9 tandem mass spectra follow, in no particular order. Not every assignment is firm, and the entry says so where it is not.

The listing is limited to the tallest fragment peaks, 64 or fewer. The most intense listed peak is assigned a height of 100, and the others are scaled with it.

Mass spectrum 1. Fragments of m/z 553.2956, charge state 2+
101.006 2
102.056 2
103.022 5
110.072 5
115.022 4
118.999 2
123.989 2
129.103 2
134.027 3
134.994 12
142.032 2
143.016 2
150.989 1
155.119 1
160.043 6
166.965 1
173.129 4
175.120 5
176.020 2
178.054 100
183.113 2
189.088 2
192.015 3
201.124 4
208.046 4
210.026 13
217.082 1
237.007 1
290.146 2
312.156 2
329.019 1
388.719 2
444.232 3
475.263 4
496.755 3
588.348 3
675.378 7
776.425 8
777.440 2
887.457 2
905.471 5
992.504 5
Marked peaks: 175.120 y1; 290.146 y2; 475.263 y3; 588.348 y4; 675.378 y5; 776.425 y6; 388.719 y6^2+; 905.471 y7; 992.504 y8; 496.755 y8^2+; 201.124 b2; 887.457 y7-H2O; 444.232 y7-H2O^2+; 183.113 b2-H2O; 312.156 b3-H2O; 173.129 a2; 102.056 imm. E
Top candidate: LSETSIK[Carbamidomethyl]DR
Confidence: 0.70
Next best: none close

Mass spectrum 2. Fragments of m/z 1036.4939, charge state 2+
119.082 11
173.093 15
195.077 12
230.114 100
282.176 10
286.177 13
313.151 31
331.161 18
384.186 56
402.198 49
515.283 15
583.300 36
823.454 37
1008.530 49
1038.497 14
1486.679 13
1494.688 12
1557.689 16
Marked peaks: 282.176 y2; 583.300 y5; 1008.530 y9; 1486.679 y13; 230.114 b2; 331.161 b3; 402.198 b4; 515.283 b5; 313.151 b3-H2O; 384.186 b4-H2O; 173.093 TA internal; 286.177 TAI internal
Top candidate: TQTAIASEDM[Oxidation]PNTLTEAEK[Label:13C(6)]
Confidence: 0.90
Next best: none close
Monoisotopic mass: 2070.9723 Da | Share of listed intensity explained: 80% | Taxon: Mus musculus

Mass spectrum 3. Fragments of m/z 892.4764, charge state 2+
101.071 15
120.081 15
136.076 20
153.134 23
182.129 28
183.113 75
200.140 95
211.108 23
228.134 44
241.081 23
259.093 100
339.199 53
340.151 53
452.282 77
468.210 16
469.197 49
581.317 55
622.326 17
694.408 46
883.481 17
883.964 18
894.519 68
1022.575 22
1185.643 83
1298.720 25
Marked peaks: 153.134 y1; 339.199 y3; 452.282 y4; 581.317 y5; 694.408 y6; 894.519 y8; 1022.575 y9; 1185.643 y10; 1298.720 y11; 228.134 b2; 211.108 b2-NH3; 340.151 b3-NH3; 468.210 b4-H2O; 469.197 b4-NH3; 101.071 a1; 200.140 a2; 883.481 p-H2O^2+; 883.964 p-NH3^2+; 241.081 EE-H2O internal; 259.093 EE internal; 136.076 imm. Y
Top candidate: QVEELYQSLLELGEK[Label:13C(6)]
Confidence: 0.99
Next best: none close
Monoisotopic mass: 1782.9347 Da | Share of listed intensity explained: 87% | Taxon: Mus musculus

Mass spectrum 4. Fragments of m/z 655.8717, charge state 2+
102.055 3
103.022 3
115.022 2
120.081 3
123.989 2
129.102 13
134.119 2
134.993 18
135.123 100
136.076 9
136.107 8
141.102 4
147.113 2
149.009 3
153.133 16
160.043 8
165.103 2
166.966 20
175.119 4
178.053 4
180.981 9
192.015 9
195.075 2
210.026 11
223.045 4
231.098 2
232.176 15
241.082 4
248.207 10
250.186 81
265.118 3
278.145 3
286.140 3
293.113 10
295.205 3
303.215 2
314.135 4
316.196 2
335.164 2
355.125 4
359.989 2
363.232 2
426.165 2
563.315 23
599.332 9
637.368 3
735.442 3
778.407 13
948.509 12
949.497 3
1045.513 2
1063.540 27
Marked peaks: 153.133 y1; 250.186 y2; 563.315 y5; 778.407 y7; 948.509 y9; 1063.540 y10; 599.332 y11^2+; 248.207 b2; 363.232 b3; 135.123 y1-H2O; 136.107 y1-NH3; 232.176 y2-H2O; 286.140 DGL internal; 314.135 PSE internal; 102.055 imm. E
Top candidate: LK[Label:13C(6)]DGLSQPSEPK[Label:13C(6)]
Confidence: 0.99
Next best: none close
Monoisotopic mass: 1309.7280 Da | Share of listed intensity explained: 63% | Taxon: Mus musculus

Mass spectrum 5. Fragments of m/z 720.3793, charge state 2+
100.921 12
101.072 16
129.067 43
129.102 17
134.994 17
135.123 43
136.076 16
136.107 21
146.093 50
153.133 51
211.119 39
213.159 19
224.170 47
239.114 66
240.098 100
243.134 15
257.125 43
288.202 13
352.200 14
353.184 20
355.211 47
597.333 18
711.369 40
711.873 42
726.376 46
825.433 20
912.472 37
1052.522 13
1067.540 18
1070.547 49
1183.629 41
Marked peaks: 153.133 y1; 224.170 y2; 355.211 y3; 597.333 y5; 726.376 y6; 825.433 y7; 912.472 y8; 1070.547 y10; 1183.629 y11; 257.125 b2; 135.123 y1-H2O; 136.107 y1-NH3; 1052.522 y10-H2O; 239.114 b2-H2O; 240.098 b2-NH3; 352.200 b3-H2O; 353.184 b3-NH3; 1067.540 b10-H2O; 101.072 a1; 711.369 p-H2O^2+; 711.873 p-NH3^2+; 243.134 EL internal
Top candidate: QQLGTSVELEMAK[Label:13C(6)]
Confidence: 0.99
Next best: none close
Monoisotopic mass: 1438.7433 Da | Share of listed intensity explained: 78% | Taxon: Mus musculus

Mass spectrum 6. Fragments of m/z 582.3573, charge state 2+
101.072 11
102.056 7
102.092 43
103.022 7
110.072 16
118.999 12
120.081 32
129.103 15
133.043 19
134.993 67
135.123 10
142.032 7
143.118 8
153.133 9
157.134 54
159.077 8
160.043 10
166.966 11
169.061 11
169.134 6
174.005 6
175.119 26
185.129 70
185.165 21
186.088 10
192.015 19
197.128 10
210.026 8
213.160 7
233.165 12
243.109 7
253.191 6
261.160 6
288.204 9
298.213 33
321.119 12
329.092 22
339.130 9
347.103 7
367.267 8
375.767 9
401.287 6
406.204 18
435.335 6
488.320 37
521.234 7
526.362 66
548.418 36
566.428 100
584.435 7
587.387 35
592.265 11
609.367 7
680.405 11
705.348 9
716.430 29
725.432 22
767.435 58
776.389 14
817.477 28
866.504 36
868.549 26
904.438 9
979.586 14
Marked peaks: 153.133 y1; 367.267 y3; 609.367 y5; 680.405 y6; 767.435 y7; 866.504 y8; 979.586 y9; 185.129 b2; 298.213 b3; 135.123 y1-H2O; 157.134 a2; 101.072 imm. Q
Top candidate: ALLVSANQTLK[Label:13C(6)]
Confidence: 0.99
Next best: none close
Monoisotopic mass: 1162.7017 Da | Share of listed intensity explained: 25% | Taxon: Mus musculus

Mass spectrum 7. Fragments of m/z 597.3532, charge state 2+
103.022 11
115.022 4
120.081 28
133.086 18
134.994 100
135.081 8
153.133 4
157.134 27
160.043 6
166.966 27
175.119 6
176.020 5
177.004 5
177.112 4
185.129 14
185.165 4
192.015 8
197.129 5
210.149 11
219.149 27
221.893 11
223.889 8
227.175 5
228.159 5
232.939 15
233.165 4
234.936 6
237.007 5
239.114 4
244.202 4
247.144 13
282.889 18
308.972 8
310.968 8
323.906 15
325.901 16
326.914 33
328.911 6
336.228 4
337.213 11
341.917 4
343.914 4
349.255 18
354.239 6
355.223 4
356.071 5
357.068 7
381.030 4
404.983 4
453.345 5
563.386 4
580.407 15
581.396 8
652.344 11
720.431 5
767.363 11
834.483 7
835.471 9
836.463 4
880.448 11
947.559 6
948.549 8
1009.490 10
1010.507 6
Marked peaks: 153.133 y1; 349.255 y3; 720.431 y7; 834.483 y8; 947.559 y9; 247.144 b2; 219.149 a2; 120.081 imm. F
Top candidate: VFLNGNSLPVK[Label:13C(6)]
Confidence: 0.75
Next best: none close

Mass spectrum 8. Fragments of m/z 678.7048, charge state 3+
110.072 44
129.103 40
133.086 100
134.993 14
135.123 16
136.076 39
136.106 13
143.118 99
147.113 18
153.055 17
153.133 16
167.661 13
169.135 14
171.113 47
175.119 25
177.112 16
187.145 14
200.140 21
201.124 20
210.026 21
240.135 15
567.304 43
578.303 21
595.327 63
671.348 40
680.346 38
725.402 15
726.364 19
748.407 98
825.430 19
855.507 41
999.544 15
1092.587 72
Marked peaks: 153.133 y1; 726.364 y6; 825.430 y7; 1092.587 y10; 595.327 y11^2+; 171.113 b2; 748.407 b8; 135.123 y1-H2O; 136.106 y1-NH3; 143.118 a2; 240.135 AAP internal; 110.072 imm. H
Top candidate: AVVAQHAAPPPGIVEIDSEK[Label:13C(6)]
Confidence: 0.90
Next best: none close
Monoisotopic mass: 2033.0889 Da | Share of listed intensity explained: 47% | Taxon: Mus musculus

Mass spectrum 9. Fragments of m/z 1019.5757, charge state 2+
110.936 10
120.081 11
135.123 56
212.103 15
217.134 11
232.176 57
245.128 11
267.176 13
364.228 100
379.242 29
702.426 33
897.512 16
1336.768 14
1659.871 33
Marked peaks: 267.176 y2; 364.228 y3; 702.426 y6; 897.512 y15^2+; 245.128 b2; 379.242 b3; 135.123 y1-H2O; 217.134 a2; 212.103 PN internal; 232.176 PK[Label:13C(6)] internal; 120.081 imm. F
Top candidate: FPK[Label:13C(6)]PELEIQFTPLQPNK[Label:13C(6)]
Confidence: 0.90
Next best: none close
Monoisotopic mass: 2037.1338 Da | Share of listed intensity explained: 86% | Taxon: Mus musculus

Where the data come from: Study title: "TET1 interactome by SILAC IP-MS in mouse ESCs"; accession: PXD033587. The origin of the sample is Mus musculus. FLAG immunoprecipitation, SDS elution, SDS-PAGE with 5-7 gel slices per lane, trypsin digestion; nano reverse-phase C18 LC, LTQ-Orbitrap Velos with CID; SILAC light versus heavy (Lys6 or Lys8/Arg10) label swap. The sample: material: embryonic stem cells; silac mix: Tet1 FLAG IP (light) vs empty vector IP (heavy). The peptides result from digestion with trypsin. Acquired on LTQ Orbitrap Velos with HCD.